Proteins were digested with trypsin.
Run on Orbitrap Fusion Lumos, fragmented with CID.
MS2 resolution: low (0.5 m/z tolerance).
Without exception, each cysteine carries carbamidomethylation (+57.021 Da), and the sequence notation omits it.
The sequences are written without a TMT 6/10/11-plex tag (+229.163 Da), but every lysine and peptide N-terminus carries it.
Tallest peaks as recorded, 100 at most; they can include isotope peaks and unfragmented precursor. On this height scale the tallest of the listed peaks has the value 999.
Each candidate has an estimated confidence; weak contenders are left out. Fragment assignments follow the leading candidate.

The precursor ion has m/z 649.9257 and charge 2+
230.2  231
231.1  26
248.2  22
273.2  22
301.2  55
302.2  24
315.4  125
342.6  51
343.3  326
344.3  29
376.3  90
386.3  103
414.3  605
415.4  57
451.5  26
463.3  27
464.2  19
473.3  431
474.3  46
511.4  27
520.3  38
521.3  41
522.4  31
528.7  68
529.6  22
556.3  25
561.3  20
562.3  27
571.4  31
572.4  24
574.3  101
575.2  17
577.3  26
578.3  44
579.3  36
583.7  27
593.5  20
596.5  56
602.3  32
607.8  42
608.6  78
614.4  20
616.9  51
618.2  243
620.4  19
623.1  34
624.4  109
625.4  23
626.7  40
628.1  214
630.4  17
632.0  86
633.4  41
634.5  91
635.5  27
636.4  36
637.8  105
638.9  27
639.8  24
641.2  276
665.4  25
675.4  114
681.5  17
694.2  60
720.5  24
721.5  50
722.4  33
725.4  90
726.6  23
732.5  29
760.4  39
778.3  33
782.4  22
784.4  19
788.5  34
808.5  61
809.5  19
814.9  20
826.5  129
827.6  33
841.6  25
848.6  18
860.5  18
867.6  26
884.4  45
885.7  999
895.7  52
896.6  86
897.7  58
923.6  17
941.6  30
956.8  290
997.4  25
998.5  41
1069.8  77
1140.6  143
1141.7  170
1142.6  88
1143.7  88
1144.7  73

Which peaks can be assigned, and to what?
a1	315.4
b1	343.3
y1	376.3
a2	386.3
b2	414.3
b2 isotope	415.4
y2	473.3
y2 isotope	474.3
b3	511.4
y3-H2O	556.3
y3	574.3
y3 isotope	575.2
b4	624.4
b4 isotope	625.4
parent-H2O++	641.2
y4	675.4
b5	725.4
b5 isotope	726.6
y5	788.5
b6-H2O	808.5
b6-H2O isotope	809.5
b6	826.5
b6 isotope	827.6
y6-H2O	867.6
y6	885.7
b7	923.6

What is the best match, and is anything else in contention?
LAPLTTPK (firm, 99%)